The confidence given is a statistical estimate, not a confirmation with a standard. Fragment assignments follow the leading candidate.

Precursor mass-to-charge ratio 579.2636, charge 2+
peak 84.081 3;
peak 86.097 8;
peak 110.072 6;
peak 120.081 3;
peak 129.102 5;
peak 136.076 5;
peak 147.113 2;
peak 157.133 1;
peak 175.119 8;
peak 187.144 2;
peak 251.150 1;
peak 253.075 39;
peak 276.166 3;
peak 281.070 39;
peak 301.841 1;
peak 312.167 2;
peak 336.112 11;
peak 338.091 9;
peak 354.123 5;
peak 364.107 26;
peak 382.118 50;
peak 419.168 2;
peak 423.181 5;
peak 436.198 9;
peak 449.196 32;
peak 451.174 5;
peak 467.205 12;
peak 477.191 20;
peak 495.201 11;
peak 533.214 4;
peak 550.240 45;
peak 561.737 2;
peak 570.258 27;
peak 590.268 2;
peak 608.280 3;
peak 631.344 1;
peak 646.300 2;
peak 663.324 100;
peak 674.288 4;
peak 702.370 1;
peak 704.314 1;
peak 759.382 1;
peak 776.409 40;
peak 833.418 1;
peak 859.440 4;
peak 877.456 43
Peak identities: y_1 +R at 175.119, y_2 +T at 276.166, y_3 +C[+57.0215] at 436.198, y_4 +N at 550.240, y_5 +L at 663.324, y_6 +I at 776.409, y_7 +T at 877.456, b_2 +C[+39.9949]H at 281.070, b_3 +T at 382.118, b_4 +I at 495.201, b_5 +L at 608.280, y_3-17 at 419.168, y_4-17 at 533.214, y_5-17 at 646.300, y_6-17 at 759.382, y_7-18 at 859.440, b_3-18 at 364.107, b_4-18 at 477.191, b_6-18 at 704.314, a_2 at 253.075, a_3 at 354.123, a_4 at 467.205, prec-18^2 at 570.258, imm. L/I at 86.097, imm. H at 110.072
Top hit: C[+39.9949]HTILNC[+57.0215]TR
Assignment confidence: 0.75
Next best: anything else [0.25]
Neutral mass: 1156.513 Da

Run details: Sample source (organism): Sordaria macrospora. Conditions of this sample: strain: R19027 (wild type); genotype: wild type; genome: PRJNA391581; material: mycelium; time: 7 days; medium: BMM liquid medium; method: trypsin digestion, pH 8. Proteins were digested with trypsin.